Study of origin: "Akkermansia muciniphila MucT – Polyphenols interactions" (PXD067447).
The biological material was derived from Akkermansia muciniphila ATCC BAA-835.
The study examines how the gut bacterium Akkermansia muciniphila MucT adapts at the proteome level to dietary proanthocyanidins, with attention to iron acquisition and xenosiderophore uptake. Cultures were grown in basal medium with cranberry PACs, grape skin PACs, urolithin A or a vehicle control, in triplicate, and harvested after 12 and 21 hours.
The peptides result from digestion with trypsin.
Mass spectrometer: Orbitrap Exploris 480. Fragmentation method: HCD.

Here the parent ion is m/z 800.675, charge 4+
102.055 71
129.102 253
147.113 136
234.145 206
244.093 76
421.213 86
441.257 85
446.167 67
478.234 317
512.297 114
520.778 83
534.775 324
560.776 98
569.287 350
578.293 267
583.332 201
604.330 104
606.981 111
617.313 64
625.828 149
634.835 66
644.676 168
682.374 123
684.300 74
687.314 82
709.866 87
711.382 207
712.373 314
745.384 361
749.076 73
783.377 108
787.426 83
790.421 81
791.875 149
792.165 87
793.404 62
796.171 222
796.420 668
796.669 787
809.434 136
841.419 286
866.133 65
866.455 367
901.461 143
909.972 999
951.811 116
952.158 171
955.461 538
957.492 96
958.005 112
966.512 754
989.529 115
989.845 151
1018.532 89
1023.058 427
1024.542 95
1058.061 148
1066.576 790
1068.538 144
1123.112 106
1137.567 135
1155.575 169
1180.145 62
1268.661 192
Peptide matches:
#1 NRGLAAEENLSLISNKASVTQQRDEQLSK | 99%
Molecular formula: C132H227N43O49 | Monoisotopic mass: 3198.6593 Da | Bonds covered: 18 of 28 | Protein: Uncharacterized protein (Amuc_1230, B2URH0) | Location: 62-90 | Taxon: Akkermansia muciniphila | Measured neutral mass: 3198.671 Da | Order not shown by the fragments: N1-L4, S18-D24, E25-Q26
Peak labels: y16^2 909.972 | y19^2 1066.576 | p-17^4+i 796.669 | y17^2 966.512 | p-17^4 796.420 | b9 955.461 | y18^2 1023.058 | y15^2 866.455 | y13^2 745.384 | b11-18^2 569.287 | b10^2 534.775 | b9^2 478.234 | b7 712.373 | b8 841.419 | b11^2 578.293 | y1-18 129.102 | p-18^4 796.171 | y19^3 711.382 | y2 234.145 | b6 583.332 | b12 1268.661 | b11 1155.575 | y17^3 644.676 | b12-18^2 625.828 | y19-17^2 1058.061 | b10 1068.538 | y16-17^2 901.461 | y14^2 809.434 | y1 147.113 | b11-18 1137.567 | y18^3 682.374 | b26^3 951.811 | b5 512.297 | y17-17^2 958.005 | y16^3 606.981 | y20^2 1123.112 | y5 604.330 | b28^3 1018.532 | y12^2 709.866 | b8^2 421.213 | b4 441.257 | int. EN 244.093 | y20^3 749.076 | imm. E 102.055 | b12^2 634.835 | y21^2 1180.145